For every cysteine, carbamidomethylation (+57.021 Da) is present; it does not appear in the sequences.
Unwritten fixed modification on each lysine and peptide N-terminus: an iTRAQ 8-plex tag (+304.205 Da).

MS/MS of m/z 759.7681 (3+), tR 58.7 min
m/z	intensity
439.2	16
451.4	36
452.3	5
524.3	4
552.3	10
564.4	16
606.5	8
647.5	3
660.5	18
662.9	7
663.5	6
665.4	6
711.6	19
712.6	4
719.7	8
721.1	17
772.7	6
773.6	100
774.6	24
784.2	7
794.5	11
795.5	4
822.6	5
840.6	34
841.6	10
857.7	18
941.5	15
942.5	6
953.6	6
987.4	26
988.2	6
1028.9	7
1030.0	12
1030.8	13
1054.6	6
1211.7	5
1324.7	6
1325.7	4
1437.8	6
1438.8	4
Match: NLQIPPEDLIEM(+15.99)LK (firm)
Calculated monoisotopic mass: 2276.2911 Da; Mass error: -3.8 ppm; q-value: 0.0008; Protein match: Secretogranin-2 (Scg2, P10362); Neutral mass: 2276.282 Da; Residues the ladder does not order: N1-Q3, P5-D8
Ion assignments:
- 451.4: y1
- 452.3: y1+i
- 564.4: y2
- 606.5: b8(2+)
- 660.5: b3
- 662.9: b9(2+)
- 711.6: y3
- 712.6: y3+i
- 719.7: b10(2+)
- 773.6: b4
- 774.6: b4+i
- 784.2: b11(2+)
- 822.6: y4-18
- 840.6: y4
- 841.6: y4+i
- 857.7: b12(2+)
- 953.6: y5
- 1211.7: b8
- 1324.7: b9
- 1325.7: b9+i
- 1437.8: b10
- 1438.8: b10+i

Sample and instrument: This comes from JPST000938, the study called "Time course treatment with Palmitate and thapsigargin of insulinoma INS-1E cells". The sample was obtained from Rattus rattus. Sample details: material: INS-1E insulinoma cells; strain: INS-1E. For digestion, trypsin was used. MS/MS on LTQ Orbitrap Velos, fragmentation by CID. Fragments were measured at unit resolution, so match them within 0.5 m/z.